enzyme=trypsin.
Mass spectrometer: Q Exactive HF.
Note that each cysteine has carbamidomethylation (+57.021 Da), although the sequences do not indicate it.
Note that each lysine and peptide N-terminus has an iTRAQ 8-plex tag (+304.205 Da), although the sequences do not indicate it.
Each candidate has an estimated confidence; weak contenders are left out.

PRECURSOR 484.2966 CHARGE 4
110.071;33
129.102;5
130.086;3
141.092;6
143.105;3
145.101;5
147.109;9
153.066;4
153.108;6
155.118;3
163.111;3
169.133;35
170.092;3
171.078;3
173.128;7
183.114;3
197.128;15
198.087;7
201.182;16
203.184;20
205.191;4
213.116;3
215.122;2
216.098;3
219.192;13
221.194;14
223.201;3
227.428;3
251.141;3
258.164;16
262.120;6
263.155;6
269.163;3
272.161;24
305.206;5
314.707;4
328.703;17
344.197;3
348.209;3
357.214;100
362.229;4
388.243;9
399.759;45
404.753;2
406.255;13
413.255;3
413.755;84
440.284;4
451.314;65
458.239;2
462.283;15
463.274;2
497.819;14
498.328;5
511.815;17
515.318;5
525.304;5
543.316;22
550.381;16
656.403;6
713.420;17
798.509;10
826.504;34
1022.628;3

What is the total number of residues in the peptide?
It contains 12 residues.

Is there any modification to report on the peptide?
Negative.

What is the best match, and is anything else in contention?
THLGLPVFNTVK - 99%

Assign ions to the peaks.
| m/z | ion |
|---|---|
| 110.071 | imm H |
| 169.133 | int PV-CO |
| 197.128 | int PV |
| 198.087 | int NT-H2O |
| 216.098 | int NT |
| 263.155 | b2-H2O²⁺ |
| 272.161 | b2²⁺ |
| 328.703 | b3²⁺ |
| 344.197 | int PVF |
| 348.209 | b4-H2O²⁺ |
| 357.214 | b4²⁺ |
| 404.753 | b5-H2O²⁺ |
| 406.255 | b1 |
| 413.755 | b5²⁺ |
| 451.314 | y1 |
| 458.239 | int PVFN |
| 462.283 | b6²⁺ |
| 511.815 | b7²⁺ |
| 515.318 | a2 |
| 525.304 | b2-H2O |
| 543.316 | b2 |
| 550.381 | y2 |
| 656.403 | b3 |
| 713.420 | b4 |
| 798.509 | a5 |
| 826.504 | b5 |
| 1022.628 | b7 |